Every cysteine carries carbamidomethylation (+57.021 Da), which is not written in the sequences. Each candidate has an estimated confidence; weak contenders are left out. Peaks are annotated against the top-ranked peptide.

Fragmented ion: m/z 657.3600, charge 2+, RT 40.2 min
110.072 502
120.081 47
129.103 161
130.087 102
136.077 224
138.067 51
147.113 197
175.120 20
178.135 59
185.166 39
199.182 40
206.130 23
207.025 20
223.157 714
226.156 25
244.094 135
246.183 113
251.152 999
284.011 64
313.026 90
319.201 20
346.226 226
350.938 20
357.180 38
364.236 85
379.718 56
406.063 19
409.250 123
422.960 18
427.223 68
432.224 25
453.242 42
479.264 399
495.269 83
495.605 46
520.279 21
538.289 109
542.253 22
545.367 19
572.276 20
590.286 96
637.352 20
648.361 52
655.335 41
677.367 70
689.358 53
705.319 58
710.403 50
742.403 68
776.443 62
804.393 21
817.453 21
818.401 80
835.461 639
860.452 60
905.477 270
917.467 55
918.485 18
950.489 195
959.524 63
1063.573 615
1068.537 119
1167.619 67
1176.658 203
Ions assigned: y1+ = 147.113; y2+ = 246.183; y3+ = 409.250; y4+ = 538.289; y7+ = 835.461; y8+ = 950.489; y9+ = 1063.573; y10+ = 1176.658; b2+ = 251.152; b3+ = 364.236; b4+ = 479.264; b6+ = 677.367; b8+ = 905.477; b8++ = 453.242; b9+ = 1068.537; b10+ = 1167.619; y1-H2O+ = 129.103; y1-NH3+ = 130.087; y4-H2O+ = 520.279; y7-H2O+ = 817.453; b3-H2O+ = 346.226; b7-H2O++ = 379.718; a2+ = 223.157; prec-H2O++ = 648.361; internal LDPT = 427.223; internal PTVEY = 590.286; internal PTVEYV = 689.358; imm. H = 110.072; imm. Y = 136.077
Putative peptide: HLLDPTVEYVK, probability 0.90
Modified residues: none
Precursor mass error: +2.1 ppm
Cleavages seen: 9 of 10
Source protein: Breast cancer anti-estrogen resistance protein 3 (BCAR3, O75815)
Location: 109-119
Observed mass: 1312.705 Da

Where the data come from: The sample originates from Homo sapiens. Fragmentation was done with HCD.